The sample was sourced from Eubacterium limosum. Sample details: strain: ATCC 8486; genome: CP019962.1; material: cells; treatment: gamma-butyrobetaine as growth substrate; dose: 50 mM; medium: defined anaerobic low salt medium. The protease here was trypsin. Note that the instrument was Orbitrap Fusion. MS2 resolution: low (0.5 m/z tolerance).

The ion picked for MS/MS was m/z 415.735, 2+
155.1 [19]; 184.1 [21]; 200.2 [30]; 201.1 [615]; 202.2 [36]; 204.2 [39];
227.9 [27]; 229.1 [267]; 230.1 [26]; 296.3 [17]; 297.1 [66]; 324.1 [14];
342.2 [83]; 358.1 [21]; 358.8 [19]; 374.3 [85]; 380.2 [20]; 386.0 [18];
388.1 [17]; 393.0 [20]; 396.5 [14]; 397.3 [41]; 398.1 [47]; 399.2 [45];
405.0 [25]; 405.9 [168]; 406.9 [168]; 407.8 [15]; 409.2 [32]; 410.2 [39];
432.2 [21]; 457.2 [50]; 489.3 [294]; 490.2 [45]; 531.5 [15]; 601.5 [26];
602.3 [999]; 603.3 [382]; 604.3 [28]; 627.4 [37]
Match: N[Deamidated]IIDGLGK
Match confidence: almost certain, 98%
Modified residues: deamidation on N1; Theoretical neutral mass: 829.4545 Da; Intensity explained: 78%; Bonds covered: 4 of 7; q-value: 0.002; Observed mass: 829.455 Da; Residues the ladder does not order: N1-I2, G5-L6, G7-K8
Fragment ions:
- 201.1: a2+
- 204.2: y2+
- 229.1: b2+
- 324.1: b3-H2O+
- 342.2: b3+
- 374.3: y4+
- 406.9: prec-H2O++
- 457.2: b4+
- 489.3: y5+
- 490.2: y5+ M+1
- 602.3: y6+
- 603.3: y6+ M+1
- 627.4: b6+